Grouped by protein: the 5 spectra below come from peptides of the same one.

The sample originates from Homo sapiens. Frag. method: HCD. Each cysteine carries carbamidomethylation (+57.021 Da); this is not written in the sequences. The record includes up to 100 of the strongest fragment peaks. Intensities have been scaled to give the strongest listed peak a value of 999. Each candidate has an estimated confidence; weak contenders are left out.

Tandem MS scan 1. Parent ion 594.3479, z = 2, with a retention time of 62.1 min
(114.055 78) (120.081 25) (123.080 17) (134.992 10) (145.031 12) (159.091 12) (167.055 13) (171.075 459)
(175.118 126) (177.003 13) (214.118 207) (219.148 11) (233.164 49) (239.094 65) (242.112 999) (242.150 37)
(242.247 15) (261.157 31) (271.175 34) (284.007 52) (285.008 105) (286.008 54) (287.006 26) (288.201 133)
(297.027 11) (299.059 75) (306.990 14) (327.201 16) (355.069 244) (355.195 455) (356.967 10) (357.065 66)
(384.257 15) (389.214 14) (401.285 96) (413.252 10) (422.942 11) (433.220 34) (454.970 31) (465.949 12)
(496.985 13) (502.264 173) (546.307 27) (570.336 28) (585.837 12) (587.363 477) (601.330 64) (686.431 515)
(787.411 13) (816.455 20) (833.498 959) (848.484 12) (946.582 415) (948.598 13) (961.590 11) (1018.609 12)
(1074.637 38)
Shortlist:
* [+42.0106]-AGALFVWLLR, confident, 99%
Fragment ions:
114.055	b1
120.081	immonium F
159.091	immonium W
171.075	b2
175.118	y1
214.118	a3
233.164	int. LF-CO
242.112	b3
242.150	int. GAL
261.157	int. LF
271.175	y2-NH3
288.201	y2
327.201	a4
355.195	b4
384.257	y3-NH3
389.214	int. GALF
401.285	y3
413.252	int. WLL
433.220	int. FVW
502.264	b5
546.307	int. LFVW
570.336	y4-NH3
585.837	prec-NH3 2+
587.363	y4
601.330	b6
686.431	y5
787.411	b7
833.498	y6
946.582	y7
1074.637	y9

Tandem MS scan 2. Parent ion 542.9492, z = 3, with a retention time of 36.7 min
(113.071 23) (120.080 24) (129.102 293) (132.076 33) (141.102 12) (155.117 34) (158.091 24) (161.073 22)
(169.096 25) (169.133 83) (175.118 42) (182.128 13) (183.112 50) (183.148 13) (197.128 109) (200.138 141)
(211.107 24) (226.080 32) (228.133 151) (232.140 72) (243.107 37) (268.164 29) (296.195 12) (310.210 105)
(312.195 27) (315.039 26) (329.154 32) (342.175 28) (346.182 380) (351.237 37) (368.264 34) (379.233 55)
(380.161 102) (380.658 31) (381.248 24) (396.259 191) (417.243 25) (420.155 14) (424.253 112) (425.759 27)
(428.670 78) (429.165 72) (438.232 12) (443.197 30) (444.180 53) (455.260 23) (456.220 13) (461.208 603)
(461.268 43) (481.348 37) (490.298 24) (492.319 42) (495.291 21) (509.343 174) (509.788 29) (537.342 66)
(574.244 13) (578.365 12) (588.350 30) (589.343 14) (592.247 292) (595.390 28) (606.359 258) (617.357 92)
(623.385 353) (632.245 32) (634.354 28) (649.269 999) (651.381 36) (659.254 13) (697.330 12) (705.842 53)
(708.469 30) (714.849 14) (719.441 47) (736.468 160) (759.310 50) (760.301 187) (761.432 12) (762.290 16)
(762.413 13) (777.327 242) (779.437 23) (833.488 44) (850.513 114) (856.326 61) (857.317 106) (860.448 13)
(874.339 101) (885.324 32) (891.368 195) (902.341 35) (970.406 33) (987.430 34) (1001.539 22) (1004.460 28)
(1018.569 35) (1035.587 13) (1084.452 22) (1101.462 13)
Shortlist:
* KAPVLNLNQGMDNGR, confident, 99%
Fragment ions:
141.102	int. AP-CO
158.091	y1-NH3
169.096	int. AP
169.133	int. PV-CO
175.118	y1
182.128	b2-H2O
183.112	b2-NH3
197.128	int. PV
200.138	b2
228.133	int. LN
232.140	y2
243.107	int. NQ
268.164	int. APV
310.210	int. PVL
312.195	b6 2+
329.154	y3-NH3
342.175	int. NLN
346.182	y3
368.264	a4
379.233	b4-NH3
380.161	y7-H2O 2+
380.658	y7-NH3 2+
381.248	int. APVL
396.259	b4
417.243	b8-NH3 2+
424.253	int. PVLN
425.759	b8 2+
443.197	y4-H2O
444.180	y4-NH3
455.260	int. LNLN
461.208	y4
481.348	a5
492.319	b5-NH3
509.343	b5
509.788	b10-NH3 2+
592.247	y5
595.390	a6
606.359	b6-NH3
623.385	b6
632.245	y6-NH3
649.269	y6
651.381	int. PVLNLN
705.842	y13-NH3 2+
708.469	a7
719.441	b7-NH3
736.468	b7
759.310	y7-H2O
760.301	y7-NH3
777.327	y7
833.488	b8-NH3
850.513	b8
874.339	y8-NH3
891.368	y8
987.430	y9-NH3
1004.460	y9
1018.569	b10-NH3
1035.587	b10
1101.462	y10-NH3

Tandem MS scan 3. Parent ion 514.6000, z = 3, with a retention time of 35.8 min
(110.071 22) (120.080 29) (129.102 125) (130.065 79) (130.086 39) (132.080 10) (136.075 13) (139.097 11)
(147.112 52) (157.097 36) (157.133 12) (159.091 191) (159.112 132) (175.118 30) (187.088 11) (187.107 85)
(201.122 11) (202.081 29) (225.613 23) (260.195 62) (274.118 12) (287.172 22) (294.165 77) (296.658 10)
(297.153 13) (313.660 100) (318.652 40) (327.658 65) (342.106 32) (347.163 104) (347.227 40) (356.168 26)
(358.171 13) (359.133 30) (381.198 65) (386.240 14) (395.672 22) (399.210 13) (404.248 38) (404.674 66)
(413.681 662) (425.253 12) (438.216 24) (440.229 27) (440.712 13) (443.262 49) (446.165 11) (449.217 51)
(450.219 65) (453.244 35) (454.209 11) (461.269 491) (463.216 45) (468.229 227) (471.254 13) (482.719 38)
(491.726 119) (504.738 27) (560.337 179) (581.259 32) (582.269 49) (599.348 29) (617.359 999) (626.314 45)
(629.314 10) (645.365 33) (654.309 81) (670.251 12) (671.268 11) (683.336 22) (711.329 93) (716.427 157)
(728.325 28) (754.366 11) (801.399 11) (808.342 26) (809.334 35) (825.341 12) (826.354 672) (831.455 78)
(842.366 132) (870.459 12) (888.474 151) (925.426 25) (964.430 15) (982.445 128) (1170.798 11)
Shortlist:
* RHSSWGDVGVGGSLK, probable, 90%
Fragment ions:
110.071	immonium H
129.102	y1-H2O
130.086	y1-NH3
147.112	y1
157.097	int. VG
159.091	immonium W
201.122	int. SL
202.081	int. GGS
225.613	b4-H2O 2+
260.195	y2
274.118	int. SW
294.165	b2
318.652	b5-H2O 2+
327.658	b5 2+
347.163	b6-H2O 2+
347.227	y3
356.168	b6 2+
359.133	int. WGD
381.198	b3
386.240	y4-H2O
404.248	y4
404.674	b7-H2O 2+
413.681	b7 2+
443.262	y5-H2O
446.165	int. SWGD
450.219	b4-H2O
454.209	b8-H2O 2+
461.269	y5
463.216	b8 2+
468.229	b4
482.719	b9-H2O 2+
491.726	b9 2+
560.337	y6
599.348	y7-H2O
617.359	y7
626.314	a5
654.309	b5
683.336	a6
711.329	b6
716.427	y8
808.342	b7-H2O
809.334	b7-NH3
826.354	b7
831.455	y9
870.459	y10-H2O
888.474	y10
925.426	b8
964.430	b9-H2O
982.445	b9

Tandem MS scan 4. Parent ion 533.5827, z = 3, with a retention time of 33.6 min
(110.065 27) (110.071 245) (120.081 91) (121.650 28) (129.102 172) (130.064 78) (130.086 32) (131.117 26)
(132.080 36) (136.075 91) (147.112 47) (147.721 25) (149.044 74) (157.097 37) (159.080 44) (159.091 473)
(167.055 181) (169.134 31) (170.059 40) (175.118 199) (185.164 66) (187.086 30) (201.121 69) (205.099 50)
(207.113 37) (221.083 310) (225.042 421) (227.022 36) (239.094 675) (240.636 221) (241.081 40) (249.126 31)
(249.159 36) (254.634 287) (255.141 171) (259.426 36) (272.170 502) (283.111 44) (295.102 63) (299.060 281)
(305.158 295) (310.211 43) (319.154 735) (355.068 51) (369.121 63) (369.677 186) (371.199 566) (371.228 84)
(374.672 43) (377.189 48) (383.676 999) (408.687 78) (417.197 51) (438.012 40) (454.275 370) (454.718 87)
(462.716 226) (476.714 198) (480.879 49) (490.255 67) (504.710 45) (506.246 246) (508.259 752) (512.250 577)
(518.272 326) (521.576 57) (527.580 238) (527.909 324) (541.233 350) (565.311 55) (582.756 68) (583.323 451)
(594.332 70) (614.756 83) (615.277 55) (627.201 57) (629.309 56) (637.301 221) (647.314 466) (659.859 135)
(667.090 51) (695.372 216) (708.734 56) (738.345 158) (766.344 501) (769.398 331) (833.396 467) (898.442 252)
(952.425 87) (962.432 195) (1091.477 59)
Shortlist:
* RVDHEEWEM[+15.9949]VPR, confident, 99%
Fragment ions:
110.071	immonium H
120.081	b2-NH3 2+
159.091	immonium W
175.118	y1
254.634	b4 2+
255.141	y2-NH3
272.170	y2
319.154	b5 2+
371.199	b3
374.672	b6-H2O 2+
383.676	b6 2+
408.687	y6-NH3 2+
417.197	y6 2+
454.275	y4-CH4SO
476.714	b7 2+
490.255	b4-H2O
508.259	b4
512.250	prec-CH4SO 3+
518.272	y4
527.580	prec-H2O 3+
527.909	prec-NH3 3+
541.233	b8 2+
614.756	b9 2+
629.309	y5-H2O
637.301	b5
647.314	y5
738.345	a6
766.344	b6
769.398	y6-CH4SO
833.396	y6
952.425	b7
962.432	y7
1091.477	y8

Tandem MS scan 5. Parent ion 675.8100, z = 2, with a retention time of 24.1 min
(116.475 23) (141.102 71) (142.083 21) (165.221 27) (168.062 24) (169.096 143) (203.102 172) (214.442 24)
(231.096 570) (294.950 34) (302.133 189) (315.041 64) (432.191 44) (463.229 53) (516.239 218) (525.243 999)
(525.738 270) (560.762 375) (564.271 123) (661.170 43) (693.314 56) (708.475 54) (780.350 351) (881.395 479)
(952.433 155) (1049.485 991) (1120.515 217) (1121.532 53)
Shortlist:
* TEAPATSETSNSR, confident, 99%
Fragment ions:
141.102	int. AP-CO
169.096	int. AP
203.102	a2
231.096	b2
302.133	b3
432.191	y8-H2O 2+
463.229	y4
516.239	y10-H2O 2+
525.243	y10 2+
560.762	y11 2+
564.271	y5
693.314	y6
780.350	y7
881.395	y8
952.433	y9
1049.485	y10
1120.515	y11

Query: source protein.
Starch-binding domain-containing protein 1 (STBD1, O95210).

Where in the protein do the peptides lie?
AGALFVWLLR (15-24), TEAPATSETSNSR (123-135), RVDHEEWEMVPR (197-208), RHSSWGDVGVGGSLK (208-222), KAPVLNLNQGMDNGR (222-236).

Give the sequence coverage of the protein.
Sequence coverage is 18% (63 of 358 residues).